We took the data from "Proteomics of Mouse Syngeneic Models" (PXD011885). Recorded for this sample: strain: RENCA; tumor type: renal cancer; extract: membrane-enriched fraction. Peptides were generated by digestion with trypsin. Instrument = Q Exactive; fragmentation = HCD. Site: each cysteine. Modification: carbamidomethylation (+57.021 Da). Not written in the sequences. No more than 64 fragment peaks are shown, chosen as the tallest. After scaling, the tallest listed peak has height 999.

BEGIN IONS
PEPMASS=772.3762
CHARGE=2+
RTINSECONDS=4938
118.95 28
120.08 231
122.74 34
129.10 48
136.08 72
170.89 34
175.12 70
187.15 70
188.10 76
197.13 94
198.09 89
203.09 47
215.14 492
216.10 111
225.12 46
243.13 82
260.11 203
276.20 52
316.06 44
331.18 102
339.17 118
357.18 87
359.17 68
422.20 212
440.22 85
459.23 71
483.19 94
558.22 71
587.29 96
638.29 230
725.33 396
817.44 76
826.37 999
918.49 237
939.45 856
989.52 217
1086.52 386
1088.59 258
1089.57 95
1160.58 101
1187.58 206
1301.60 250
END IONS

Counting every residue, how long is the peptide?
13 residues long.

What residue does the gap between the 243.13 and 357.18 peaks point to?
Gap: 114.05 | Match: asparagine (N) | Residue mass: 114.04

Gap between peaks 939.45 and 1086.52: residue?
Taking the difference yields 147.07, in agreement with phenylalanine (F), residue mass 147.07.

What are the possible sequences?
EINTFLTSGNYER, probability 99%

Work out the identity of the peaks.
120.08: Imm-F; 136.08: Imm-Y; 175.12: y1; 188.10: NT-CO internal; 198.09: NT-H2O internal; 215.14: a2; 216.10: NT internal; 225.12: b2-H2O; 243.13: b2; 339.17: b3-H2O; 357.18: b3; 440.22: b4-H2O; 587.29: b5-H2O; 638.29: y5; 826.37: y7; 939.45: y8; 1086.52: y9